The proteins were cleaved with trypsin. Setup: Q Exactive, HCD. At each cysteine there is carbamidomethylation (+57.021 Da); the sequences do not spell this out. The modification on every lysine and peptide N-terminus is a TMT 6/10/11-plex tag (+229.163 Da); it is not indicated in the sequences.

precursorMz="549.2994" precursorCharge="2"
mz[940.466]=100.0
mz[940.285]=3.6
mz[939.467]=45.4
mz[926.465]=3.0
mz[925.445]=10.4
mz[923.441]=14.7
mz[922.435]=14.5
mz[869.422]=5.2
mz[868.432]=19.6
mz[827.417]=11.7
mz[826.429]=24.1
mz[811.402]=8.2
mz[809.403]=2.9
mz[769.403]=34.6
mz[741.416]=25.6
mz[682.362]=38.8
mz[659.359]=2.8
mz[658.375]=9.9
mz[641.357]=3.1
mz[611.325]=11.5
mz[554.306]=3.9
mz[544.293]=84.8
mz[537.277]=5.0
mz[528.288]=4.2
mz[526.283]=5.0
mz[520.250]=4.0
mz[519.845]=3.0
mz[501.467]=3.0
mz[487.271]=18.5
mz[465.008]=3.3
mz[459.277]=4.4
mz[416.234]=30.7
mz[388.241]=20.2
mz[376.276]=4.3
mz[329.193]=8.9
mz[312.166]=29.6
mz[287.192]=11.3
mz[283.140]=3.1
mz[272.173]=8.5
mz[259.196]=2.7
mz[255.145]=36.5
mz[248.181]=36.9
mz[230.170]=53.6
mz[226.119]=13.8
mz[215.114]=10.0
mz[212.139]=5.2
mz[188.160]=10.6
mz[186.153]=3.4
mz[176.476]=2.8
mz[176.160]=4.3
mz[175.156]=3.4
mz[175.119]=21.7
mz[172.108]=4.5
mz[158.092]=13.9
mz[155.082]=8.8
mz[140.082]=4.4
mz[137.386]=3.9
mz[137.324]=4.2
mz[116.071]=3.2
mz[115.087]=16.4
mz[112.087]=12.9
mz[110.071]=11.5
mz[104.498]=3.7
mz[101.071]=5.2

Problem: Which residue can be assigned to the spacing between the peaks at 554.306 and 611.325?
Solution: The difference is 57.019, which corresponds to glycine (G), residue mass 57.021.

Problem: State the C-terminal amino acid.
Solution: Arginine, i.e. R.

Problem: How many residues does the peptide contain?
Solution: 9 residues.

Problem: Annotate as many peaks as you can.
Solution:
- 175.119: y1 +R
- 272.173: y2 +P
- 329.193: y3 +G
- 554.306: y5 +PQ
- 611.325: y6 +G
- 682.362: y7 +A
- 811.402: y8 +E
- 287.192: b1 +G
- 416.234: b2 +E
- 487.271: b3 +A
- 544.293: b4 +G
- 769.403: b6 +PQ
- 826.429: b7 +G
- 158.092: y1-NH3
- 255.145: y2-NH3
- 312.166: y3-NH3
- 537.277: y5-NH3
- 526.283: b4-H2O
- 809.403: b7-NH3
- 259.196: a1
- 388.241: a2
- 459.277: a3
- 155.082: int GP
- 226.119: int PQ
- 283.140: int GPQ
- 101.071: imm(Q)
- 112.087: imm(R-NH3)
- 230.170: tag ion

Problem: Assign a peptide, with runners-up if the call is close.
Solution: GEAGPQGPR
Chance of being right: 0.99

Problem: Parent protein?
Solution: Collagen alpha-1(I) chain (COL1A1, P02452), residues 353 to 361.

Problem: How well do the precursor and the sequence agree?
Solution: Referenced to the computed m/z of 549.2987, the error is +1.3 ppm.